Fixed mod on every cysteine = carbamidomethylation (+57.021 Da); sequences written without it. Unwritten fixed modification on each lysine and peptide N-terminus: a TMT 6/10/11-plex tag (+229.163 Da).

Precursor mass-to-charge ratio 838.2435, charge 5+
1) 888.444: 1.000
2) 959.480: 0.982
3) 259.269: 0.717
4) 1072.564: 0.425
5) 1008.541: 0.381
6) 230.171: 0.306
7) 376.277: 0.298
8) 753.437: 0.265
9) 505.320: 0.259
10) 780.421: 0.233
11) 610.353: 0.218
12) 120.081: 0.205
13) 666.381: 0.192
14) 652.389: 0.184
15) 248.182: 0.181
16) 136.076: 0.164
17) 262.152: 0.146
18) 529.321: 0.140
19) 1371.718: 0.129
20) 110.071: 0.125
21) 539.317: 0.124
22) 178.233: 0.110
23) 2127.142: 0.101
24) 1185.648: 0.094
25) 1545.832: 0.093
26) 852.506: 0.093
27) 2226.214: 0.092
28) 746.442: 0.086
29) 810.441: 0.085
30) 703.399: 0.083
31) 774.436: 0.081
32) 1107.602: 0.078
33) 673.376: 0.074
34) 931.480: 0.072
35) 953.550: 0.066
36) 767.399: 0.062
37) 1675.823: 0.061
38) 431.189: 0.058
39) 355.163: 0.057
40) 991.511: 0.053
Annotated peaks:
m/z 376.277: y1 +K
m/z 505.320: y2 +E
m/z 652.389: y3 +F
m/z 753.437: y4 +T
m/z 852.506: y5 +V
m/z 953.550: y6 +T
m/z 2127.142: y14
m/z 2226.214: y15 +V
m/z 539.317: b3 +HTA
m/z 610.353: b4 +A
m/z 888.444: b6 +YD
m/z 959.480: b7 +A
m/z 1072.564: b8 +L
m/z 1185.648: b9 +I
m/z 1371.718: b11 +AD
m/z 355.163: internal PEQ
m/z 673.376: internal GEKE
m/z 110.071: H immonium
m/z 120.081: F immonium
m/z 136.076: Y immonium
m/z 230.171: cleaved tag
Assignment: HTAAYDALIADYLTNVVGEKEPEQFTVTFEK (90%)
Molecular formula: C183[13C]12H299N40[15N]3O58
Precursor mass error: -6.5 ppm
Explained intensity: 64%
Cleavages seen: 15 of 30
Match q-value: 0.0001
Protein match: Bifunctional purine biosynthesis protein PurH (purH, P12048)
Position in protein: 179-209
Organism: Bacillus subtilis
Measured neutral mass: 4186.181 Da

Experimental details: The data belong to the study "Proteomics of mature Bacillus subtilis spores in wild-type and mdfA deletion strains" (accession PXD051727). Organism of origin: Bacillus subtilis PY79. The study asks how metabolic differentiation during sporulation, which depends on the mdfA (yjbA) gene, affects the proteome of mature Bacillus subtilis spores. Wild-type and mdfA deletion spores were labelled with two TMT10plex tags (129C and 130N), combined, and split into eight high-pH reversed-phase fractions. Recorded for this sample: strain: PY79; material: mature spores; extract: high pH reversed-phase peptide fraction; fraction: 6. Protein digestion was performed with trypsin. Data acquired on Orbitrap Fusion.